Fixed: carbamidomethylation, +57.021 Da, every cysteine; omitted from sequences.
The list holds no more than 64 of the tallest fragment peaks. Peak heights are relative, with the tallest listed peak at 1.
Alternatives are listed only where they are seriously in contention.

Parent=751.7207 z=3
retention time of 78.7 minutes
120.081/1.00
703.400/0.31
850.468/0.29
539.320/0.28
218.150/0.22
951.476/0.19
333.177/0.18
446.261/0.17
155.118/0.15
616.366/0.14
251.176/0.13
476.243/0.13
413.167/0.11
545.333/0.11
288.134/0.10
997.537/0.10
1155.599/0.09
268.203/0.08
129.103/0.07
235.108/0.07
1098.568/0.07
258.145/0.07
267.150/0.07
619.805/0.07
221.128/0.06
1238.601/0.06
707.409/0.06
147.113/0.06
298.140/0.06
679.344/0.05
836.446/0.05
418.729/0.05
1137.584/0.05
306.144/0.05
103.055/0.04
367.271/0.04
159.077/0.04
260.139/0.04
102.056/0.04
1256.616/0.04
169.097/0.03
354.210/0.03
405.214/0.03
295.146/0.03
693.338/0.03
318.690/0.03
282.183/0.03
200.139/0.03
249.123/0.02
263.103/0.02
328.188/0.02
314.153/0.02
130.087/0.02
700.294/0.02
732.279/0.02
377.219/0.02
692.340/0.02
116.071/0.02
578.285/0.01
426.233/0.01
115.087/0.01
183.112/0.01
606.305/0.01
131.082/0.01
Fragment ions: y1 +K (147.113); y2 +A (218.150); y3 +D (333.177); y4 +I (446.261); y5 +V (545.333); y6 +A (616.366); y7 +S (703.400); y8 +F (850.468); y9 +F (997.537); y11 +GT (1155.599); b2 +[Delta:H(2)C(2)]-IK (268.203); b3 +V (367.271); b5 +GD (539.320); b6^2 +P (318.690); b7 +A (707.409); b7^2 (354.210); b8 +E (836.446); b8^2 (418.729); b9 +D (951.476); b9^2 (476.243); b11^2 +FG (578.285); b12 +T (1256.616); y1-18 (129.103); y1-17 (130.087); y2-18 (200.139); b2-17 (251.176); b12-18 (1238.601); b12-18^2 (619.805); b13-18^2 (693.338); internal GT-28 (131.082); internal GT (159.077); internal PA (169.097); internal TF-28 (221.128); internal FS (235.108); internal TF (249.123); internal SAV (258.145); internal DF (263.103); internal FF-28 (267.150); internal FGT-18 (288.134); internal FF (295.146); internal PAE (298.140); internal FGT (306.144); internal VID (328.188); internal FSAV (405.214); internal DPAE (413.167); imm. E (102.056); imm. F (120.081)
What it could be:
  [Delta:H(2)C(2)]-IKVGDPAEDFGTFFSAVIDAK	85%
Theoretical neutral mass: 2252.1365 Da | Precursor error: +1.7 ppm | Cleavages seen: 18 of 20

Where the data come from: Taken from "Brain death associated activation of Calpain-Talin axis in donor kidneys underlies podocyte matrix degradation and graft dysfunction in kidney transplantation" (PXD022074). Species: Homo sapiens. Experimental condition: run type: fraction series; material: kidney cortex biopsy, pooled; fraction: gel slice 12. The peptides result from digestion with trypsin. Instrument of acquisition: Q Exactive HF.